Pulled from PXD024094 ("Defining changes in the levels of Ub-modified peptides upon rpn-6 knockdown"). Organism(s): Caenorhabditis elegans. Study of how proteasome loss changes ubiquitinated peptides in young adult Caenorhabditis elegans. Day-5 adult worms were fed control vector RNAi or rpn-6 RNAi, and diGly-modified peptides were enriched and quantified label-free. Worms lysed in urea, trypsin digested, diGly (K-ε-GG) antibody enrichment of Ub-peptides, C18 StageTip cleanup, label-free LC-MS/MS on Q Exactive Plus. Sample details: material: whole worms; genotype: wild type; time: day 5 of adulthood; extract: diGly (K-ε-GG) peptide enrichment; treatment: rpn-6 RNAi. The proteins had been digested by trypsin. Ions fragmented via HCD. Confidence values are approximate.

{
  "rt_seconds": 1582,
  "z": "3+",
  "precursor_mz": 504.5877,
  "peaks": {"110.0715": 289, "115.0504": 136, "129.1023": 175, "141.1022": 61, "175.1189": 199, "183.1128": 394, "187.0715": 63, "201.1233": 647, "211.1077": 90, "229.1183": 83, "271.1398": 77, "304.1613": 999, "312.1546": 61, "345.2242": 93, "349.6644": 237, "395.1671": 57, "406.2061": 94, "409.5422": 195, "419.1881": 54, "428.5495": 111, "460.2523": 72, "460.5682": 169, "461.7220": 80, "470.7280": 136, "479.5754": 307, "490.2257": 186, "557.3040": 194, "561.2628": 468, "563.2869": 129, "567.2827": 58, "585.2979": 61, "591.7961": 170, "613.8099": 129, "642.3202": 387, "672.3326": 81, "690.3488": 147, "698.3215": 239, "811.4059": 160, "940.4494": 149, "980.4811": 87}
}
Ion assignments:
ion	m/z
immonium H	110.0715
y_1	175.1189
internal AD	187.0715
a_2	201.1233
b_2-H2O	211.1077
b_2	229.1183
y_2	304.1613
b_3-H2O	312.1546
y_6 2+	349.6644
internal HAAD	395.1671
y_7 2+	406.2061
y_3	419.1881
y_10 3+	428.5495
y_8-H2O 2+	461.7220
y_8 2+	470.7280
y_4	490.2257
y_5	561.2628
y_9 2+	591.7961
y_10 2+	642.3202
y_6	698.3215
y_7	811.4059
y_8	940.4494
Top hit: EVTK[+114.0429]ELHAADER
Assignment confidence: very high, 99%
Competing matches: none close
Modified residues: a diglycine remnant of ubiquitin on K4 | Chemical formula: C62H102N20O24 | Calculated monoisotopic mass: 1510.7376 Da | Explained intensity: 66% | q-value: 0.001 | Protein match: Paramyosin (unc-15, P10567) | Taxon: Caenorhabditis elegans